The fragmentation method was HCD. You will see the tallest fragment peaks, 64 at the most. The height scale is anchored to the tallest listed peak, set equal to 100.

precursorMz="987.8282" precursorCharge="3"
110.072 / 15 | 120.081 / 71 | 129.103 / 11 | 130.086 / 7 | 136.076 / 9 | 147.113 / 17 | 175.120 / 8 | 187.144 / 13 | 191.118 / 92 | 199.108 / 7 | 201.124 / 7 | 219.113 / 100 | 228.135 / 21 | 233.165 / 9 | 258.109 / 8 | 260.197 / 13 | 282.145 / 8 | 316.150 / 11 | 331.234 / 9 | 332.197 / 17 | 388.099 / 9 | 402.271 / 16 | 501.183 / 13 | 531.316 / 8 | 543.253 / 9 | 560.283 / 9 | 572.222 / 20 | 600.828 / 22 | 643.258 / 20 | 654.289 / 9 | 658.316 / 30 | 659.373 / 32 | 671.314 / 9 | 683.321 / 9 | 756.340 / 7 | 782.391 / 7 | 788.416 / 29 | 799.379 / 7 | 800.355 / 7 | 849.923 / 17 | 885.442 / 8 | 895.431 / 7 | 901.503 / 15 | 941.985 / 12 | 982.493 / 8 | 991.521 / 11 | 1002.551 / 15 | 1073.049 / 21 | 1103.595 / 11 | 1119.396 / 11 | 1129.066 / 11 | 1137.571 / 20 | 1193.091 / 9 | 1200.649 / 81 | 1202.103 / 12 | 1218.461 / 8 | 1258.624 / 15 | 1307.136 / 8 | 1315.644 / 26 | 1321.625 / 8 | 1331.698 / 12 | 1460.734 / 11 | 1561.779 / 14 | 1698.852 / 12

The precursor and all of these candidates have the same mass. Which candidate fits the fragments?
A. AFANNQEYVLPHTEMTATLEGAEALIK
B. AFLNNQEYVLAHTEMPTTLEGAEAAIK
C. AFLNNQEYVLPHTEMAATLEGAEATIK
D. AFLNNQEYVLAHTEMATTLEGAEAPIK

Best fit: B
Matches among the b and y ions: 4 for A, 27 for B, 13 for C and 19 for D.

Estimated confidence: 0.99
Ion assignments:
H immonium: 110.07
F immonium: 120.08
y1-H2O: 129.10
y1-NH3: 130.09
Y immonium: 136.08
y1: 147.11
a2: 191.12
internal-PT: 199.11
b2: 219.11
internal-LN: 228.14
internal-QE: 258.11
y2: 260.20
y3: 331.23
b3: 332.20
y4: 402.27
y5: 531.32
b5-NH3: 543.25
b5: 560.28
y12++: 600.83
y7: 659.37
b6-NH3: 671.31
y8: 788.42
b7-H2O: 799.38
b7-NH3: 800.36
y16++: 849.92
y17++: 885.44
y9: 901.50
y18++: 941.99
y19++: 991.52
y10: 1002.55
y20++: 1073.05
y11: 1103.60
y21-NH3++: 1129.07
y21++: 1137.57
y22-NH3++: 1193.09
y12: 1200.65
y23++: 1258.62
y24++: 1315.64
y13: 1331.70
y14: 1460.73
y15: 1561.78
y16: 1698.85